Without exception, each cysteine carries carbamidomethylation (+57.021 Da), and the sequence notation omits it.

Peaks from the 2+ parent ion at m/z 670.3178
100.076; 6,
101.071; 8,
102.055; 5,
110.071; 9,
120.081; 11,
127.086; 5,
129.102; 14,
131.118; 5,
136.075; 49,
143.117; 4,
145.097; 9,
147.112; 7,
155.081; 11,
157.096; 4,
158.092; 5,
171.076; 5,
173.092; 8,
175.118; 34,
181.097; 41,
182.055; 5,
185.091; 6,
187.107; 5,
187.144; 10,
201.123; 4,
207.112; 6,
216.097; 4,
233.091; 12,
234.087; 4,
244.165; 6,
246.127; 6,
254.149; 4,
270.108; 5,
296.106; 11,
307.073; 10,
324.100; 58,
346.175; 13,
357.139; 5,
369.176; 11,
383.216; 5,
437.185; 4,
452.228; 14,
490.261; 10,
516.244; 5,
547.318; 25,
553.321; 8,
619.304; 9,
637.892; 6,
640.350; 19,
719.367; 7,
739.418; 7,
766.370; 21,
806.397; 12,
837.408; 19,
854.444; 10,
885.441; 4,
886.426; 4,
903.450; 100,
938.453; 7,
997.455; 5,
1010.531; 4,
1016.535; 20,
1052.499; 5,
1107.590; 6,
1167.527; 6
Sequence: YCLPSGDTGTIR - very high, 99%
Modifications: only the fixed ones
Precursor error: -2.1 ppm
Explained intensity: 47%
Bonds covered: 6 of 11
Protein's organism: Phaeodactylum tricornutum
Fragment annotation: 136.075: immonium Y, 157.096: internal PS-CO, 158.092: y1-NH3, 175.118: y1, 185.091: internal PS, 296.106: a2, 324.100: b2, 357.139: internal PSGD, 437.185: b3, 452.228: y9 2+, 547.318: y5, 719.367: y7, 806.397: y8, 885.441: y9-H2O, 886.426: y9-NH3, 903.450: y9, 1016.535: y10

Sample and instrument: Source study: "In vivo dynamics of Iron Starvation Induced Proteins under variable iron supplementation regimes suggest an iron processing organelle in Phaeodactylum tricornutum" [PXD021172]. Origin (species): Phaeodactylum tricornutum. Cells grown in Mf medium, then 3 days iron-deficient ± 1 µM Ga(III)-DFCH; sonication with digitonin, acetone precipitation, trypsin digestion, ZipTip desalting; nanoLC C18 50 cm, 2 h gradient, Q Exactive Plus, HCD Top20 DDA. Conditions of this sample: material: cells. Digestion enzyme: trypsin. The experiment used Q Exactive Plus as its mass spectrometer.